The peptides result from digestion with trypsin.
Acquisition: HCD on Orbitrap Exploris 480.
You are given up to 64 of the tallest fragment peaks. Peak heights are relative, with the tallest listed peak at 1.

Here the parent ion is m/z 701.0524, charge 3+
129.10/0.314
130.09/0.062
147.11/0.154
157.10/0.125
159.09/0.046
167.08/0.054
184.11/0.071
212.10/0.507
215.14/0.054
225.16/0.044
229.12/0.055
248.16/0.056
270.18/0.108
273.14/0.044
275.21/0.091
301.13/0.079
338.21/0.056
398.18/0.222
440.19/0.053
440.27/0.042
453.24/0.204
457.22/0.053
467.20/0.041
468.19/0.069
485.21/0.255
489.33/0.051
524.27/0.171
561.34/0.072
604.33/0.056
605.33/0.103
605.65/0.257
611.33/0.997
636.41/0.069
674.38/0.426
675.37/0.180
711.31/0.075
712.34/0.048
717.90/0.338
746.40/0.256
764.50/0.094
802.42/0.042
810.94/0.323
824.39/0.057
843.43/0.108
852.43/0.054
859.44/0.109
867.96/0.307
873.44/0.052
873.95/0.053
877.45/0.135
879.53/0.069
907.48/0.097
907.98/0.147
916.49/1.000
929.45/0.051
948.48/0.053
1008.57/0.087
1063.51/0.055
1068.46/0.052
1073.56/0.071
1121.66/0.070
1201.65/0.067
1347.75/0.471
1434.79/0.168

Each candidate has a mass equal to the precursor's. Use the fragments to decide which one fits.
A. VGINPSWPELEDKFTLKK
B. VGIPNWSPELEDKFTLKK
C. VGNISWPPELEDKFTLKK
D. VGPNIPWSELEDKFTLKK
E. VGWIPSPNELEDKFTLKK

VGIPNWSPELEDKFTLKK, listed as B. Ion types: b and y; matched: 15 for A, 18 for B, 12 for C, 11 for D and 10 for E.

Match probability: 99%
Fragment matches: 129.10 (a_2) | 130.09 (y_1-NH3) | 147.11 (y_1) | 157.10 (b_2) | 159.09 (imm. W) | 184.11 (PN-CO internal) | 212.10 (PN internal) | 215.14 (TL internal) | 270.18 (b_3) | 273.14 (NW-CO internal) | 275.21 (y_2) | 301.13 (NW internal) | 398.18 (PNW internal) | 440.27 (y_7^2) | 485.21 (PNWS internal) | 561.34 (y_9^2) | 611.33 (y_15^3) | 636.41 (y_5) | 674.38 (y_11^2) | 711.31 (PNWSPE internal) | 717.90 (y_12^2) | 764.50 (y_6) | 802.42 (y_13-NH3^2) | 810.94 (y_13^2) | 859.44 (y_14-NH3^2) | 867.96 (y_14^2) | 879.53 (y_7) | 907.48 (y_15-H2O^2) | 907.98 (y_15-NH3^2) | 916.49 (y_15^2) | 1008.57 (y_8) | 1121.66 (y_9) | 1347.75 (y_11) | 1434.79 (y_12)